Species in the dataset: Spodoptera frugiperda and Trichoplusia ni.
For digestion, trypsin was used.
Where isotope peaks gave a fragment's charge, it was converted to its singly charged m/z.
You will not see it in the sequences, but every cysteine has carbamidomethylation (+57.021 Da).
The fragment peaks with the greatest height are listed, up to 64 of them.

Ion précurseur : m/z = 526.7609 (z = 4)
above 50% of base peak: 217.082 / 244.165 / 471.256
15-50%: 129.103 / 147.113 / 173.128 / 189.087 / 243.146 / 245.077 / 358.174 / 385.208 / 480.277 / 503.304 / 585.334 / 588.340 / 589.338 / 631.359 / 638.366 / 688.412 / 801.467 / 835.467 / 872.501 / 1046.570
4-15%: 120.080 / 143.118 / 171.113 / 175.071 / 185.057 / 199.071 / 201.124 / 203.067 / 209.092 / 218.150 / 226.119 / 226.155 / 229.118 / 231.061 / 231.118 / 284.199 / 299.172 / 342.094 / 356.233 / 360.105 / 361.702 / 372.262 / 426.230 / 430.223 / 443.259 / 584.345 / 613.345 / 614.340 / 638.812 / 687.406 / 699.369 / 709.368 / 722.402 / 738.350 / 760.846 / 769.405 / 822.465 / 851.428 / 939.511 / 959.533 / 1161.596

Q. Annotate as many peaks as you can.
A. y1 = 147.113, y2 = 244.165, y3 = 372.262, y4 = 503.304, y5 = 631.359, y7 = 801.467, y8 = 872.501, y9 = 959.533, y9^2+ = 480.277, y10 = 1046.570, y11 = 1161.596, y12^2+ = 638.812, y14^2+ = 760.846, b2 = 243.146, b3 = 358.174, b4 = 471.256, b5 = 584.345, b6 = 699.369, y1-H2O = 129.103, y2-H2O = 226.155, y5-NH3 = 614.340, b2-NH3 = 226.119, a4 = 443.259, GL-CO internal = 143.118, GL internal = 171.113, SS internal = 175.071, DS-H2O internal = 185.057, DI-CO internal = 201.124, DS internal = 203.067, DE-CO internal = 217.082, DI internal = 229.118, DD internal = 231.061, DE internal = 245.077, GLQ internal = 299.172, DED-H2O internal = 342.094, DED internal = 360.105

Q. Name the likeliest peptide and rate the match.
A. NKDIIDEDDSSAGLQMKPK (good, 95%)

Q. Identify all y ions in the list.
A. y1, y2, y3, y4, y5, y7, y8, y9, y10, y11, y12 and y14.